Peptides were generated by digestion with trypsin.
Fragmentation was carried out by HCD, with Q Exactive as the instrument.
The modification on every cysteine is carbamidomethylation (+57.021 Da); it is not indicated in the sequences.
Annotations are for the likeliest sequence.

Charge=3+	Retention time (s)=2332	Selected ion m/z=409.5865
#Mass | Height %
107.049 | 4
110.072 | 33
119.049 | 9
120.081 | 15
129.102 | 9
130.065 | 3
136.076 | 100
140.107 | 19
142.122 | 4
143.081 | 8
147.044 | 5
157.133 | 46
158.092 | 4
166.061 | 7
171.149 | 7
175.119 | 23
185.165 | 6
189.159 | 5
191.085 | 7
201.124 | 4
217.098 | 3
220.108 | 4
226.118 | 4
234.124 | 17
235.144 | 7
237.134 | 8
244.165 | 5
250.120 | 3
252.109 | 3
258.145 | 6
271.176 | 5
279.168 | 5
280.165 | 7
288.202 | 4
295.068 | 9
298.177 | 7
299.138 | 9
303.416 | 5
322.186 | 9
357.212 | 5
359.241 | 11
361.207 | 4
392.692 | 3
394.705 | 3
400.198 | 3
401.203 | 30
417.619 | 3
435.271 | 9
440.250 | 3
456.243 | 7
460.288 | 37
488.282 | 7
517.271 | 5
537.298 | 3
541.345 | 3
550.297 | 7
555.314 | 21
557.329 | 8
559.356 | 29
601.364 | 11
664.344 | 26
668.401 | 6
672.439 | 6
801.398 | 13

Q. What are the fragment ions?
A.
175.119 y1
288.202 y2
359.241 y3
460.288 y4
559.356 y5
672.439 y6
258.145 b2
456.243 b4
555.314 b5
668.401 b6
158.092 y1-NH3
271.176 y2-NH3
541.345 y5-H2O
537.298 b5-H2O
280.165 internal PTV-H2O
298.177 internal PTV

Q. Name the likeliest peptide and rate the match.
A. KEPTVIVTALR
Probability correct: 0.99

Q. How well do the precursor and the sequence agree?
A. The calculated m/z comes out at 409.5871, for an error of -1.4 ppm.

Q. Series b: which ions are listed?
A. b2, b4, b5 and b6.